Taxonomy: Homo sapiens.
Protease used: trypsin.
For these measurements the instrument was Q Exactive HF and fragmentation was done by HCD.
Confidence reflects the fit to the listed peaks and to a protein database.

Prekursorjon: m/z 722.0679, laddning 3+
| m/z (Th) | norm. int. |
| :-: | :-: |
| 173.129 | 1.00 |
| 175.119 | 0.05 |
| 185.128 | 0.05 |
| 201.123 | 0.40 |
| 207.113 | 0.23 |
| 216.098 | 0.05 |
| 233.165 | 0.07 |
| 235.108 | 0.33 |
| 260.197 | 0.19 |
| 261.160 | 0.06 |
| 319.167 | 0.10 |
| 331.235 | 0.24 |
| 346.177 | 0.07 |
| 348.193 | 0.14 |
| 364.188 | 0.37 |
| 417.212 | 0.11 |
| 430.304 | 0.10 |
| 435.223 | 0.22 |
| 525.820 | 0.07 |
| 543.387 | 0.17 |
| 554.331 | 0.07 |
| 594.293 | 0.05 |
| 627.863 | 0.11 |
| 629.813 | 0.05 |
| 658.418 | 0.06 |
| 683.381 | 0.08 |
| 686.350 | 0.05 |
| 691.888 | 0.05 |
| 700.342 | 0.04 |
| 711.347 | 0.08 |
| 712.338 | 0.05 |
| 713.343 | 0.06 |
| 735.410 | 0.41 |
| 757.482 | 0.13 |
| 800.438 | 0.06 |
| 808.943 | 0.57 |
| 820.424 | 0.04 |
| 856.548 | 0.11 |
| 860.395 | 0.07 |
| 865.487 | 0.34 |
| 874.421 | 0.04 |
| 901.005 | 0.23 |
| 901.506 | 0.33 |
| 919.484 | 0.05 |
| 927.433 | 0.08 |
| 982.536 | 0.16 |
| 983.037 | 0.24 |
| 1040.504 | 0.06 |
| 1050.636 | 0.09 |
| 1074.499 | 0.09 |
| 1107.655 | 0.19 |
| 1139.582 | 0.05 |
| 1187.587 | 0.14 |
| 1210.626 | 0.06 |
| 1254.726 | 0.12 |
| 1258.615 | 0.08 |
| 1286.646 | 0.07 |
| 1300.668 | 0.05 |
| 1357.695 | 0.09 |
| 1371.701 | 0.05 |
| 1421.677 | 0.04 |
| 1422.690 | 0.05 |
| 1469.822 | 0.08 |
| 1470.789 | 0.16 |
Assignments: a2 (173.129) | y14++ (808.943) | y13++ (735.410) | b2 (201.123) | b3 (364.188) | y15++ (865.487) | y16++ iso1 (901.506) | int(YA) (235.108) | y3 (331.235) | y17++ iso1 (983.037) | y16++ (901.005) | int(YA-CO) (207.113) | b4 (435.223) | y2 (260.197) | y10 (1107.655) | y5 (543.387) | y17++ (982.536) | int(LYA) (348.193) | y7 (757.482) | y11 (1254.726) | y8 (856.548) | y11++ (627.863) | b4-H2O (417.212) | y4 (430.304) | y9 (1050.636) | y13 (1469.822) | y12-NH3++ (683.381) | int(LF-CO) (233.165) | y9++ (525.820) | y10++ (554.331) | b3-H2O (346.177) | y14-NH3++ (800.438) | y6 (658.418) | b9-NH3 (1040.504) | int(LF) (261.160) | y12++ (691.888) | int(AL) (185.128) | int(SQ) (216.098)
Ranking: {"SLYALFSQFGH(cam)VVDIVALK": "very likely"}
Chemical formula: C103H158N24O27 | Precursor error: +4.2 ppm | Backbone bonds with an ion: 16 of 18 | Protein match: U2 small nuclear ribonucleoprotein B'' (SNRPB2, P08579) | Species: Homo sapiens | Observed mass: 2163.182 Da | Stretches of unproven order: S1-L2, L18-K19